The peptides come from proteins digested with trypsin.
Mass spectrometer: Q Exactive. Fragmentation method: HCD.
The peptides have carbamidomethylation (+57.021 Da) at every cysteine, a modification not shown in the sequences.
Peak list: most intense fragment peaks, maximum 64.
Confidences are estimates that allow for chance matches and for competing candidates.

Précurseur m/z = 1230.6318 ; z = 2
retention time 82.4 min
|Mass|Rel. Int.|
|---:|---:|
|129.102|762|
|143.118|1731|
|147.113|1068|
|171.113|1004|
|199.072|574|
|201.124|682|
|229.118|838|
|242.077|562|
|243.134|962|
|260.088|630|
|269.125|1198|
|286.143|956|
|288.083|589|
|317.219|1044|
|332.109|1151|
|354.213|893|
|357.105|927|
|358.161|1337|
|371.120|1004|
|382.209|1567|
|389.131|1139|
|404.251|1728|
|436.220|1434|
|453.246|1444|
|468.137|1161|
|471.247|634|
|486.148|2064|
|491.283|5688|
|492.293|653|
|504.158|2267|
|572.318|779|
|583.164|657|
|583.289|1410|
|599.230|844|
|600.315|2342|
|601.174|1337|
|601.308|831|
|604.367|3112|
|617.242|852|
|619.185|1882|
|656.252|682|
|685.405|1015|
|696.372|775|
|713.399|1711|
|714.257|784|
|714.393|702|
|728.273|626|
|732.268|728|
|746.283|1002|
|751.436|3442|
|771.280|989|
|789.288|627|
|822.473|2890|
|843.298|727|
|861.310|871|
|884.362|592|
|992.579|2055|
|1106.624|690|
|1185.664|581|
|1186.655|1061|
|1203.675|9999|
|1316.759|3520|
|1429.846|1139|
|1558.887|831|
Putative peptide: GIDN[Deamidated]GSEDLEILPNGLAFISSGLK, 0.95
Matched intensity: 68%
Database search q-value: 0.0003
Precursor neutral mass: 2459.249 Da
Fragment assignments:
m/z 129.102: y(1)-H2O
m/z 143.118: a(2)
m/z 147.113: y(1)
m/z 171.113: b(2)
m/z 201.124: internal-IS
m/z 229.118: internal-ID
m/z 242.077: internal-N[Deamidated]GS-H2O
m/z 243.134: internal-LE
m/z 260.088: internal-N[Deamidated]GS
m/z 269.125: internal-PNG
m/z 286.143: b(3)
m/z 288.083: internal-DN[Deamidated]G
m/z 317.219: y(3)
m/z 332.109: internal-SED
m/z 358.161: internal-EDL
m/z 382.209: internal-LPNG
m/z 389.131: internal-N[Deamidated]GSE
m/z 404.251: y(4)
m/z 453.246: internal-PNGLA
m/z 471.247: internal-DLEI
m/z 491.283: y(5)
m/z 600.315: internal-PNGLAF
m/z 604.367: y(6)
m/z 656.252: b(7)-H2O
m/z 751.436: y(7)
m/z 771.280: b(8)-H2O
m/z 789.288: b(8)
m/z 822.473: y(8)
m/z 884.362: b(9)-H2O
m/z 992.579: y(10)
m/z 1106.624: y(11)
m/z 1185.664: y(12)-H2O
m/z 1186.655: y(12)-NH3
m/z 1203.675: y(12)
m/z 1316.759: y(13)
m/z 1429.846: y(14)
m/z 1558.887: y(15)